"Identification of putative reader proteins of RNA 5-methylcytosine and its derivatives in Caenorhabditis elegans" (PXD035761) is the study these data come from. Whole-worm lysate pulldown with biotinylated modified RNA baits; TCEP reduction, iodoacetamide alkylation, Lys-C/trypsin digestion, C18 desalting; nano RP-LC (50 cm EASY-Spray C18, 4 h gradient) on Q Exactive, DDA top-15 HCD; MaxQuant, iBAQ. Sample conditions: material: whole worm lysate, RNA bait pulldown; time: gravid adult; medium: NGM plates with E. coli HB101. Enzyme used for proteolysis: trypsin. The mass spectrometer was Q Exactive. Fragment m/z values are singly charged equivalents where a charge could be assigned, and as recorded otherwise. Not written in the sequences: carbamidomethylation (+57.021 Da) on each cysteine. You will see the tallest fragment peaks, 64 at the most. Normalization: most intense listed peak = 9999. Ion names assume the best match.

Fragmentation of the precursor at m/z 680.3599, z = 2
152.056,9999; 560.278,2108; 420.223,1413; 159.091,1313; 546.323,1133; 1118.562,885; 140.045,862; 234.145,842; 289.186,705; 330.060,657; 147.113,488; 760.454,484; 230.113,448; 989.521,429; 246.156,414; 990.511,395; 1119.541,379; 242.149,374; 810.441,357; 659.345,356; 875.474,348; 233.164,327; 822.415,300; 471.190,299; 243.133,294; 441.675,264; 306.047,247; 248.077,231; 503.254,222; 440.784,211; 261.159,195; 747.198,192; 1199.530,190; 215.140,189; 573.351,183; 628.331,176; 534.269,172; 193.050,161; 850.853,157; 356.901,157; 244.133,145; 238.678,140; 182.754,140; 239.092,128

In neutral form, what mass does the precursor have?
1358.705 Da, calculated as (m/z − 1.00728) × 2.

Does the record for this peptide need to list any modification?
No modifications to list.

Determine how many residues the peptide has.
14 residues.

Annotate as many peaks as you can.
546.323 y6
1118.562 y11
289.186 y3
147.113 y1
760.454 y8
989.521 y10
242.149 b3
875.474 y9

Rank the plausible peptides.
GAIENDTISAVAAK
Match confidence: 99%

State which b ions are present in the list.
b3.

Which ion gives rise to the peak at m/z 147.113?
At m/z 147.113 the ion is y1, which denotes the last residue (K), charge 1+.

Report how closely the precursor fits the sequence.
m/z calculated: 680.3594. Resulting error: +0.8 ppm.

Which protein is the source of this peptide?
Intron-binding protein aquarius (emb-4, Q9U1Q7), residues 14 to 27.